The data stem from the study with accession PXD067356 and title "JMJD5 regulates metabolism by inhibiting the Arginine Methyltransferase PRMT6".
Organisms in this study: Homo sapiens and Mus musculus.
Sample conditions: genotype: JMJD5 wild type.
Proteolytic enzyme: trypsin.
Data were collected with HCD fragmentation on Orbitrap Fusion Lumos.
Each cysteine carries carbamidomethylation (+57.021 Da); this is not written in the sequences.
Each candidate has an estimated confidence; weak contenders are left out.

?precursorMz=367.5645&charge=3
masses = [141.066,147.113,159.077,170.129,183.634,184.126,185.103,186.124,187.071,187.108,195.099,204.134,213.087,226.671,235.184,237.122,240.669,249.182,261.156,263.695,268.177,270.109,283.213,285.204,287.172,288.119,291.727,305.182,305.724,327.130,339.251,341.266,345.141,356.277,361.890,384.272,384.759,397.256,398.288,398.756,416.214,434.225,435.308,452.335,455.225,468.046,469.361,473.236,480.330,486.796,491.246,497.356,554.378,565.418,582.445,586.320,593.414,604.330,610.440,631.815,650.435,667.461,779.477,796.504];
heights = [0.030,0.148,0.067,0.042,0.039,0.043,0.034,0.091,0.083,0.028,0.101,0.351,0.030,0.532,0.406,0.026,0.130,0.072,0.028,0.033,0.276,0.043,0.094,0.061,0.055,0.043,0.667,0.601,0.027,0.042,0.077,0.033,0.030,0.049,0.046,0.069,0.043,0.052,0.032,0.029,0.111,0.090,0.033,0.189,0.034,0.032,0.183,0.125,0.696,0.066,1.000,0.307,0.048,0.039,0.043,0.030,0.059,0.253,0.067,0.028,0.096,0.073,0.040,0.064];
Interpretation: KRVLLGETGK [secure, 99%]
Theoretical neutral mass: 1099.6713 Da; Bonds covered: 9 of 9; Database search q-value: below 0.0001
Ions assigned: y1 at 147.113, y2 at 204.134, y3 at 305.182, y4 at 434.225, y5 at 491.246, y6 at 604.330, y9++ at 486.796, b2 at 285.204, b3 at 384.272, b4 at 497.356, b4++ at 249.182, b5 at 610.440, b5++ at 305.724, b6 at 667.461, b7 at 796.504, b7++ at 398.756, y2-H2O at 186.124, y2-NH3 at 187.108, y3-H2O at 287.172, y4-H2O at 416.214, y5-H2O at 473.236, y5-H2O++ at 237.122, y6-H2O at 586.320, b2-NH3 at 268.177, b3-H2O++ at 183.634, b3-NH3++ at 184.126, b4-NH3 at 480.330, b4-NH3++ at 240.669, b5-NH3 at 593.414, b6-NH3 at 650.435, b7-NH3 at 779.477, a3 at 356.277, a4 at 469.361, a5 at 582.445, parent-NH3+++ at 361.890, int TG-H2O at 141.066, int TG at 159.077, int GE at 187.071, int GET-H2O at 270.109, int GET at 288.119, int GETG at 345.141